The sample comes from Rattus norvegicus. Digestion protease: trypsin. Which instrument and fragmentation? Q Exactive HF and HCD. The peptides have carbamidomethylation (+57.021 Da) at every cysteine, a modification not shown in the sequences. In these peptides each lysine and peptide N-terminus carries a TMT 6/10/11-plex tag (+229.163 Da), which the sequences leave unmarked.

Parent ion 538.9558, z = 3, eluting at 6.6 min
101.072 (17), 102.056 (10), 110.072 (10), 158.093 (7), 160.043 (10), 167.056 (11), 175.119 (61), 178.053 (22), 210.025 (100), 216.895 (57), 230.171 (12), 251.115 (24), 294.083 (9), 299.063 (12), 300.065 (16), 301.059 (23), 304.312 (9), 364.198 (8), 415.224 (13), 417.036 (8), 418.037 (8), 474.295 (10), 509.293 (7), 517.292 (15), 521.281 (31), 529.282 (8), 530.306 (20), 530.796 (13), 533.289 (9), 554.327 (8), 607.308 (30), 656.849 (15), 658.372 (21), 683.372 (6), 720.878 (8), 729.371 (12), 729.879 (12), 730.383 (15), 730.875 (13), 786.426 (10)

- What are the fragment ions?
  175.119	y(1) +R
530.306	y(4) +QVQ
658.372	y(6) +GA
786.426	y(7) +Q
415.224	b(5)++
607.308	b(9)++
656.849	b(10)++ +V
720.878	b(11)++ +Q
158.093	y(1)-NH3
554.327	b(3)-NH3
683.372	b(4)-NH3
533.289	precursor-NH3+++
101.072	imm. Q
102.056	imm. E
230.171	cleaved tag

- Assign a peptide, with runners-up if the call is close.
  1. GRQEEQGAQVQR - 99%

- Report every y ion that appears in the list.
  y1, y4, y6 and y7.